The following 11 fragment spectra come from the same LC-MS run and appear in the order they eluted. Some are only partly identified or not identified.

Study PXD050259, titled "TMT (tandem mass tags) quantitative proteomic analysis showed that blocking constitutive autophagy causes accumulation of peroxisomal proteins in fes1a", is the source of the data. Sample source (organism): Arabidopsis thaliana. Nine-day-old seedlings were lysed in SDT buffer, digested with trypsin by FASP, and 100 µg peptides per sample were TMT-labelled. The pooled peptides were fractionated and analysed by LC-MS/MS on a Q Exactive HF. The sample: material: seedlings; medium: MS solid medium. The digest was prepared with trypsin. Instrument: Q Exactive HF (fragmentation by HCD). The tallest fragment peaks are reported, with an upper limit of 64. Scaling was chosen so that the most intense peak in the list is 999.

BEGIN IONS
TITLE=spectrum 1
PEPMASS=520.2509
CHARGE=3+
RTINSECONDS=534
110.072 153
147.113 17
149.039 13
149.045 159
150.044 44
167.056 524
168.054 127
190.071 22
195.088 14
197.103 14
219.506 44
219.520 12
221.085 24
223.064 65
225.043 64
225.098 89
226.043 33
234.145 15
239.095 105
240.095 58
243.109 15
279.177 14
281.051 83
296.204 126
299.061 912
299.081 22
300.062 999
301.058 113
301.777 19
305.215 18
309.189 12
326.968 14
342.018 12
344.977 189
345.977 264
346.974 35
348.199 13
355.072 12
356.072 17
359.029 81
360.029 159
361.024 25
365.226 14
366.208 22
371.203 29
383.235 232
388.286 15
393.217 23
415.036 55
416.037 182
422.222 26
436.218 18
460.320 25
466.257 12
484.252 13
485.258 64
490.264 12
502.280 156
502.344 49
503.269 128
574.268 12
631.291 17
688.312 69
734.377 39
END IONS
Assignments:
  110.072 imm(H)
  305.215 whole tag
  436.218 b8²⁺
  574.268 y8
  631.291 y9
  688.312 y10
  734.377 b7
Best candidate: (tmtpro)-GSGGGGGHGGGGGGGGGR
Certainty: low, 60%

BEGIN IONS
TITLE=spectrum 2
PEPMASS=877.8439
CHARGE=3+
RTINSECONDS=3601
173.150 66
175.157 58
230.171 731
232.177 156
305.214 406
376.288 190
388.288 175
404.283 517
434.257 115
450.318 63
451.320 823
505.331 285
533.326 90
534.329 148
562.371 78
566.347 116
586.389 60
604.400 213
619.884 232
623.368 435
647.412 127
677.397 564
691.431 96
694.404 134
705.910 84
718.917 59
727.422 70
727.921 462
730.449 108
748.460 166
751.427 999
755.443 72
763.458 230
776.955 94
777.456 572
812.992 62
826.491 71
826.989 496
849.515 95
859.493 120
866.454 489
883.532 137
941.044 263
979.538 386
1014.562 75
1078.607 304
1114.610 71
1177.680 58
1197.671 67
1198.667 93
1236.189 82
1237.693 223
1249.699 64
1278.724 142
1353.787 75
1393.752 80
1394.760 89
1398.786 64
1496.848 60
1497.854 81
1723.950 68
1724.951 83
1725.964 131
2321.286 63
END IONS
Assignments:
  305.214 whole tag
  376.288 a1
  404.283 b1
  451.320 y1
  505.331 b2
  562.371 b5²⁺
  566.347 y2
  586.389 b3-H2O
  604.400 b3
  619.884 b6²⁺
  623.368 y3
  677.397 b7²⁺
  691.431 b4
  694.404 y4
  718.917 b8-H2O²⁺
  727.921 b8²⁺
  751.427 y5
  777.456 b9²⁺
  826.989 b10²⁺
  866.454 y6
  883.532 b11²⁺
  941.044 b12²⁺
  979.538 y7
  1014.562 y14²⁺
  1078.607 y8
  1114.610 y16²⁺
  1177.680 y9
  1278.724 y10
  1353.787 b7
  1393.752 y11
  1394.760 y11 13C
Best candidate: (tmtpro)-VTVSK(tmtpro)DDTVVLDGAGDK(tmtpro)
Certainty: high, 99%
Intensity explained: 69%

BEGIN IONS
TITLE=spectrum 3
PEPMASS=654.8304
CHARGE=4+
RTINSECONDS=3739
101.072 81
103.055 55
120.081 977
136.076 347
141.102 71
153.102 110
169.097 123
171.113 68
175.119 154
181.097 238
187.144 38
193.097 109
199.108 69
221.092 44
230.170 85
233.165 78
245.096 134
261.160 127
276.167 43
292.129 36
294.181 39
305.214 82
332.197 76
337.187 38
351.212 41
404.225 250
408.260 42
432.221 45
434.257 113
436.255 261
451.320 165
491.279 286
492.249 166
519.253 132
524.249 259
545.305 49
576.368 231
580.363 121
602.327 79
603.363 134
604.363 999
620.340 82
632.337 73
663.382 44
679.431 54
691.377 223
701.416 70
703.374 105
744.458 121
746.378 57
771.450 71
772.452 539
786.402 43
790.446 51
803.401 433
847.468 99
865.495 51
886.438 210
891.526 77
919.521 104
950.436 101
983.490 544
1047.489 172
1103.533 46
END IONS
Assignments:
  101.072 imm(Q)
  136.076 imm(Y)
  175.119 y1
  305.214 whole tag
  408.260 a1
  432.221 y3
  436.255 b1
  545.305 y4
  602.327 b3-H2O
  620.340 b3
  663.382 a4
  691.377 b4
  703.374 y6
  790.446 b5
  847.468 b6
  1103.533 y10-CH4SO
Best candidate: (tmtpro)-MPSAVGYQPTLSTEM(ox)GTLQER
Certainty: fairly high, 90%
Intensity explained: 18%

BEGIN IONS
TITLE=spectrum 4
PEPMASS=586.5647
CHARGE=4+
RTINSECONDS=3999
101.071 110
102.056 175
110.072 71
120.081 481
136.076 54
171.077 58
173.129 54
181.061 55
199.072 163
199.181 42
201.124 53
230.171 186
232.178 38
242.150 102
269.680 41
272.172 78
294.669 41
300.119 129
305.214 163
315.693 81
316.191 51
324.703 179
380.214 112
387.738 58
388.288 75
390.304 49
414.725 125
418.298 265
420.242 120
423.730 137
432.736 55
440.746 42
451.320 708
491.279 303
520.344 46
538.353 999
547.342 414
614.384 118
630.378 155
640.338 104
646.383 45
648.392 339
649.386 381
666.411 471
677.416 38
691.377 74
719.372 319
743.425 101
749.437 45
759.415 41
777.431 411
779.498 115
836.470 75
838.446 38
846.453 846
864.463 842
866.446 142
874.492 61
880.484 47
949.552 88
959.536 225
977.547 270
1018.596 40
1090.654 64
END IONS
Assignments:
  102.056 imm(E)
  110.072 imm(H)
  120.081 imm(F)
  136.076 imm(Y)
  305.214 whole tag
  420.242 b1
  440.746 y4²⁺
  451.320 y1
  491.279 b2
  614.384 y2
  640.338 y8²⁺
  691.377 a4
  719.372 b4
  743.425 y3
  838.446 a5
  866.446 b5
  880.484 y4
Best candidate: (tmtpro)-DAPMFVVGVNEHEYK(tmtpro)
Certainty: high, 99%
Intensity explained: 27%
Probably mixed in: (tmtpro)-LETESLLQSK(tmtpro), 3+, precursor 586.02. Ions: y2 538.353, b2 547.342, b3 648.392, y3 666.411, b4 777.431, y4 779.498, b5 864.463, b6 977.547

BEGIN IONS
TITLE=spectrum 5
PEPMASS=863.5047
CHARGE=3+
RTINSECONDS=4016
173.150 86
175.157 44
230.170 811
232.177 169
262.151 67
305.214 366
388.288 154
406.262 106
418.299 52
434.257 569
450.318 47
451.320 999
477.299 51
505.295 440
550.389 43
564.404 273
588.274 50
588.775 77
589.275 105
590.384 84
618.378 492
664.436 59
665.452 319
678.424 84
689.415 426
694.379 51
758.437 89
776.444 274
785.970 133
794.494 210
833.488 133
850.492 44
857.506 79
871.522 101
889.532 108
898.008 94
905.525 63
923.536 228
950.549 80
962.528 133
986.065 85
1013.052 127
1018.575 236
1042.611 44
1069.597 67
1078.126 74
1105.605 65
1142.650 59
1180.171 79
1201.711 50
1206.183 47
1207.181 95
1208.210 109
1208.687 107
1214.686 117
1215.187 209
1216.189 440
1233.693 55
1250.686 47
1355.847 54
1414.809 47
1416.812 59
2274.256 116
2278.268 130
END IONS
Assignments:
  305.214 whole tag
  406.262 a1
  434.257 b1
  451.320 y1
  477.299 a2
  505.295 b2
  564.404 y2
  590.384 a3
  618.378 b3
  665.452 y3
  678.424 y6²⁺
  689.415 b4
  758.437 b5-H2O
  776.444 b5
  785.970 y8²⁺
  794.494 y4
  833.488 b10²⁺
  850.492 y9²⁺
  857.506 precursor-H2O³⁺
  871.522 b6-H2O
  889.532 b6
  898.008 b11²⁺
  905.525 y5-H2O
  923.536 y5
  950.549 y11²⁺
  962.528 b12²⁺
  986.065 y12²⁺
  1013.052 b13²⁺
  1018.575 b7
  1042.611 y13²⁺
  1069.597 b14²⁺
  1078.126 y14²⁺
  1105.605 b8
  1355.847 y6
Best candidate: (tmtpro)-EALASLESQK(tmtpro)EETIK(tmtpro)
Certainty: high, 99%
Intensity explained: 65%

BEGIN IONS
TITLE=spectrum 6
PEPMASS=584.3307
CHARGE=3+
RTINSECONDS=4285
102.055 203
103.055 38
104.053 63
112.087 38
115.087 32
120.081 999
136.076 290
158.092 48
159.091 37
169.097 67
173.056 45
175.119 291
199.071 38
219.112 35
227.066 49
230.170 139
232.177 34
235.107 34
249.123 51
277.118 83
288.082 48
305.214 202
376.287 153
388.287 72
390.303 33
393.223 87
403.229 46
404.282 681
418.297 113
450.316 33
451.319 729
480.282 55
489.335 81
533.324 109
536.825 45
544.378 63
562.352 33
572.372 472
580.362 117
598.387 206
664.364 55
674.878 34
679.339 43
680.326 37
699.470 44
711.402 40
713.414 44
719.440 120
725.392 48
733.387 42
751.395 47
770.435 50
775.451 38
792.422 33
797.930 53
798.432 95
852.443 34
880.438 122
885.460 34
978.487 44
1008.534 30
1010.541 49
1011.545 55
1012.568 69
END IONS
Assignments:
  102.055 imm(E)
  112.087 imm(R-NH3)
  120.081 imm(F)
  158.092 y1-NH3
  175.119 y1
  305.214 whole tag
  403.229 y3
  480.282 b6²⁺
  536.825 b7²⁺
  674.878 b9²⁺
  679.339 y5
  792.422 y6
  978.487 y8
Best candidate: (tmtpro)-RAQLGEIFELDR
Certainty: fairly high, 90%
Intensity explained: 29%
Probably mixed in: (tmtpro)-IDMSEYMEK(tmtpro), 3+, precursor 585.30. Ions: y1 451.319, b2 533.324, y2 580.362, b3 664.364, y3 711.402, b4 751.395, b5 880.438

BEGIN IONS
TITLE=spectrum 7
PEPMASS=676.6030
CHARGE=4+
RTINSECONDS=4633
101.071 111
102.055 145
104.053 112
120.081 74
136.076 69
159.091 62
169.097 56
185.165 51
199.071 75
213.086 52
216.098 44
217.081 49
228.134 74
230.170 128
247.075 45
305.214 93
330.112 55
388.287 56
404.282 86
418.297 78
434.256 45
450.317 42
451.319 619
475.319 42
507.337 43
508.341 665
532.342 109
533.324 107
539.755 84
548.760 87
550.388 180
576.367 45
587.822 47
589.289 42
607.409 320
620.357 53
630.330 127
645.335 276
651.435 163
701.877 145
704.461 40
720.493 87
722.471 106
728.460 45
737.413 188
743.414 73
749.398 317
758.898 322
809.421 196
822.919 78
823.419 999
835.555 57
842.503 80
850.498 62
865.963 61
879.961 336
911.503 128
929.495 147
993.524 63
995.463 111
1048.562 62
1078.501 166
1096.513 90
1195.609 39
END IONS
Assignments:
  101.071 imm(Q)
  102.055 imm(E)
  120.081 imm(F)
  305.214 whole tag
  418.297 b1
  475.319 b2
  630.330 y7
  737.413 b4
  743.414 y8
  850.498 b5
  911.503 y10
  1048.562 b7-H2O
Best candidate: (tmtpro)-LGFDLESVASQEPDPALGNGGLGR
Certainty: fairly high, 90%
Intensity explained: 14%

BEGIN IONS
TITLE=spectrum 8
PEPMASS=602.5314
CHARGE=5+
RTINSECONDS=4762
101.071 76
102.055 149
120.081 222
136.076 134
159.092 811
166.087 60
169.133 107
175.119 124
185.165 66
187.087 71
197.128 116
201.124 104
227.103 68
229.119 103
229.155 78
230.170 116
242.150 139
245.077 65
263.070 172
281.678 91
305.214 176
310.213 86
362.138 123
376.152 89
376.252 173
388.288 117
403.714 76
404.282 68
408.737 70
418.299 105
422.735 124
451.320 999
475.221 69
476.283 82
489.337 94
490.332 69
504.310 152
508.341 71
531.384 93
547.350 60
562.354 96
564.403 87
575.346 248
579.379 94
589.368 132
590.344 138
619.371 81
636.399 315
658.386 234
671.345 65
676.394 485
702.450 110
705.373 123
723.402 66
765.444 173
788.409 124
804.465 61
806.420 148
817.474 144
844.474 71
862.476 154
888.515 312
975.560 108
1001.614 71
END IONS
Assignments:
  101.071 imm(Q)
  102.055 imm(E)
  159.092 imm(W)
  169.133 internal PV-CO
  197.128 internal PV
  201.124 internal LD-CO
  227.103 internal EP
  229.119 internal LD
  242.150 internal IQ
  245.077 internal DE
  263.070 internal M(ox)D
  281.678 y2-NH3²⁺
  305.214 whole tag
  310.213 internal PVL
  362.138 internal VM(ox)D
  376.152 internal M(ox)DL
  376.252 b1
  451.320 y1
  475.221 internal LVM(ox)D
  504.310 b3
  547.350 a4
  562.354 y2-NH3
  575.346 b4
  579.379 y2
  619.371 y3-NH3
  636.399 y3
  658.386 b5-H2O
  671.345 internal PVLVM(ox)D
  676.394 b5
  765.444 y4
  862.476 b6
  975.560 b7
Best candidate: (tmtpro)-AAGATWIQLDEPVLVM(ox)DLEGQK(tmtpro)
Certainty: fairly high, 90%
Intensity explained: 64%

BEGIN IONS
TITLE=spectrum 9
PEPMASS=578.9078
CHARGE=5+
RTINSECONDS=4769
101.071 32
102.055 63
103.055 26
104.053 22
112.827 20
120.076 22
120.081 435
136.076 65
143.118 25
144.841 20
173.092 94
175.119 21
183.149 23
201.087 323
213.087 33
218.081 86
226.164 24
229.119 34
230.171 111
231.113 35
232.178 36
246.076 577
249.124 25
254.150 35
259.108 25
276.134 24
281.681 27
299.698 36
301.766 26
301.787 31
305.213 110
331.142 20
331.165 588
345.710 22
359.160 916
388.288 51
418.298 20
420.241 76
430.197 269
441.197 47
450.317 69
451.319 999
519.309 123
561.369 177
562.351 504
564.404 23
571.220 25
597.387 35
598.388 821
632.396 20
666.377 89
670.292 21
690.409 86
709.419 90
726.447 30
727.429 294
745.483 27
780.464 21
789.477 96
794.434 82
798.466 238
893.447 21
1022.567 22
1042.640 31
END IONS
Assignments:
  101.071 imm(Q)
  102.055 imm(E)
  120.081 imm(F)
  226.164 y1²⁺
  276.134 internal FAG
  281.681 y2-NH3²⁺
  305.213 whole tag
  420.241 b1
  441.197 internal IDPD
  451.319 y1
  519.309 b2
  561.369 y2-H2O
  562.351 y2-NH3
  666.377 b3
  709.419 y3-NH3
  726.447 y3
  780.464 y4-NH3
  794.434 b5
Best candidate: (tmtpro)-DVFAGIDPDLDAQVEFGAFQK(tmtpro)
Certainty: fairly high, 90%
Intensity explained: 35%

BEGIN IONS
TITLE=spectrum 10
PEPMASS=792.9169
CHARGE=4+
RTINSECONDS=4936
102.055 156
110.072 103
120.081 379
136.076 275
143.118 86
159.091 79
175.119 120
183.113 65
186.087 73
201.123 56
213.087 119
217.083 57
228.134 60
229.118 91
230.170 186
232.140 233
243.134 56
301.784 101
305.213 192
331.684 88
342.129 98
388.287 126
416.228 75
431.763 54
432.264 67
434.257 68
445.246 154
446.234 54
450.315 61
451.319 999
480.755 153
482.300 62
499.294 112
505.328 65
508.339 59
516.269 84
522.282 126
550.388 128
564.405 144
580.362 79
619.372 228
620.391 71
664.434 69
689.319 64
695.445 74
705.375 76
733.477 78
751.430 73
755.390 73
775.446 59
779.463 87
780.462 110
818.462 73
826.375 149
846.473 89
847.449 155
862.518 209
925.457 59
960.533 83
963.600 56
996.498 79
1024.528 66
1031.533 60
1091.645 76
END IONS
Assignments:
  102.055 imm(E)
  136.076 imm(Y)
  305.213 whole tag
  342.129 internal PDE
  451.319 y1
  505.328 b2
  580.362 y2
  619.372 b3
  751.430 y4
  1024.528 y7
  1031.533 b7
Best candidate: (tmtpro)-SINPDEAVAYGAAVQGAILSGEGNEK(tmtpro)
Certainty: fairly high, 90%
Intensity explained: 30%

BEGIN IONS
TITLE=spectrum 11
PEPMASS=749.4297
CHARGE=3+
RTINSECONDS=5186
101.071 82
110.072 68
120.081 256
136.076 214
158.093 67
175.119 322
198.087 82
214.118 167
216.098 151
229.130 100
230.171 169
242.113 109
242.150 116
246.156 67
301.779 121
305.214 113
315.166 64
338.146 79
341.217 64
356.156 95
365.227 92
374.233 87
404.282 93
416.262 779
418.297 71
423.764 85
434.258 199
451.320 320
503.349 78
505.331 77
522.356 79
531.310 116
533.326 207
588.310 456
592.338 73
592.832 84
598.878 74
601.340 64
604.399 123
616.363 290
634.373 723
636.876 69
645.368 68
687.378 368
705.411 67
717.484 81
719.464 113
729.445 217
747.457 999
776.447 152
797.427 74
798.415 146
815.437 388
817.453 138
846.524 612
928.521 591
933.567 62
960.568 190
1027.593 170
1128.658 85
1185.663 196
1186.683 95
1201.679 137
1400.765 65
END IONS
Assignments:
  101.071 imm(Q)
  158.093 y1-NH3
  175.119 y1
  198.087 internal NT-H2O
  214.118 internal VN
  216.098 internal NT
  229.130 y2-NH3
  242.150 internal LQ
  246.156 y2
  305.214 whole tag
  315.166 internal VNT
  341.217 internal VLQ
  416.262 y4
  434.258 b1
  505.331 a2
  533.326 b2
  588.310 y6
  616.363 b3-H2O
  634.373 b3
  687.378 y7
  719.464 a4
  729.445 b4-H2O
  747.457 b4
  797.427 y8-H2O
  798.415 y8-NH3
  815.437 y8
  846.524 b5
  928.521 y9
  960.568 b6
  1027.593 y10
  1185.663 y12
  1201.679 b9-H2O
Best candidate: (tmtpro)-EVTIVNTGTVLQVGDGIAR
Certainty: high, 99%
Intensity explained: 71%